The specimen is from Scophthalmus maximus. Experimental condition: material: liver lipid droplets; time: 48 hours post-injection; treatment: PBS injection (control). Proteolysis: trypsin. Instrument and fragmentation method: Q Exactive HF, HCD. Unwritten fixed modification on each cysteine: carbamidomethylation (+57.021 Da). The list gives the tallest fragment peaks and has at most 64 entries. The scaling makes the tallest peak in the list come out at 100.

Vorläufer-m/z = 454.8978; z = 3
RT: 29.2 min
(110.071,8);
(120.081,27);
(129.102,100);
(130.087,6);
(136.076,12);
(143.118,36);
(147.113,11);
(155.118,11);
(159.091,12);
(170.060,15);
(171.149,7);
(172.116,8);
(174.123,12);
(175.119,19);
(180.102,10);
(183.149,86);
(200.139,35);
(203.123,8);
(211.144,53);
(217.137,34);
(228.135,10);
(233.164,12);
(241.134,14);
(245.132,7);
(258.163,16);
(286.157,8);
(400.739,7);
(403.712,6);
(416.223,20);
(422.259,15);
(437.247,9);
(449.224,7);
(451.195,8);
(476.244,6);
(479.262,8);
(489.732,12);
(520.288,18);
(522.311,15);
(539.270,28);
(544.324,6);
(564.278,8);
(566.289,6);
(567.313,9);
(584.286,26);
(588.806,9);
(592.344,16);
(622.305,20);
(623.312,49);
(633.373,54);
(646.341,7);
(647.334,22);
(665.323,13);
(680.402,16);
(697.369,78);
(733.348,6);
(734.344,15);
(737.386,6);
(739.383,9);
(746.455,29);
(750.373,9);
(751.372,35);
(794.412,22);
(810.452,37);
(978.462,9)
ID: WVVGDFDKPSGR
Match probability: 90%
Modified residues: none
Elemental formula: C62H91N17O18
Monoisotopic mass: 1361.6728 Da
Share of listed intensity explained: 14%
Cleavages seen: 7 of 11
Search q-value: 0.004
Observed mass: 1361.672 Da
Termini: one end was not made by the enzyme
Ion assignments: 539.270 y(10)^2 | 120.081 imm(F) | 416.223 y(4) | 175.119 y(1) | 258.163 a(2) | 159.091 imm(W) | 489.732 y(9)^2 | 588.806 y(11)^2 | 978.462 y(9) | 286.157 b(2) | 449.224 p-17^3 | 403.712 y(7)^2 | 544.324 y(5)